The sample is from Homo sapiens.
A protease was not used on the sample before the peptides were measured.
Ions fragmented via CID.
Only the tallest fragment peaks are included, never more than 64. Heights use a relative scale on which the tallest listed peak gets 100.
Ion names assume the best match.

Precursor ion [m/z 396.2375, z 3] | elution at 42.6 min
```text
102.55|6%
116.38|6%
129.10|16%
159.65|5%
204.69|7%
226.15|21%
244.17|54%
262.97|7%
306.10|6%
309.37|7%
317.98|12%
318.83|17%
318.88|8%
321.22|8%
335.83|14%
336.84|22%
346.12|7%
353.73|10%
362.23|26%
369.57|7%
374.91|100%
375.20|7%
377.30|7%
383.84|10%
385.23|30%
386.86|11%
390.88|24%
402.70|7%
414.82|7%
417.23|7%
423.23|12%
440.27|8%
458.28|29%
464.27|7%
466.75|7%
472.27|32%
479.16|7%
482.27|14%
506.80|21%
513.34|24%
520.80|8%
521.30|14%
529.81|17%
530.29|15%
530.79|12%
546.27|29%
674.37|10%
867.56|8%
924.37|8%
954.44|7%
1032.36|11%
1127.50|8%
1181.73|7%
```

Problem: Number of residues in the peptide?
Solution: Peptide length = 10 residues.

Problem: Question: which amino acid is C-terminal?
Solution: Lysine, written K.

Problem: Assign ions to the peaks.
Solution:
y2: 244.17
y5: 513.34
y6^2: 321.22
b3: 417.23
b4: 546.27
b5: 674.37
b8^2: 472.27
b9^2: 520.80
y1-H2O: 129.10
y2-H2O: 226.15
y9-H2O^2: 506.80
b6-H2O^2: 385.23
p-CH4SO^3: 374.91

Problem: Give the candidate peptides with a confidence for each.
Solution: RM[+15.9949]LEKLGVPK, near certain, 99%

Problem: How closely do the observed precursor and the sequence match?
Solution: Against the calculated m/z of 396.2374, the error is +0.3 ppm.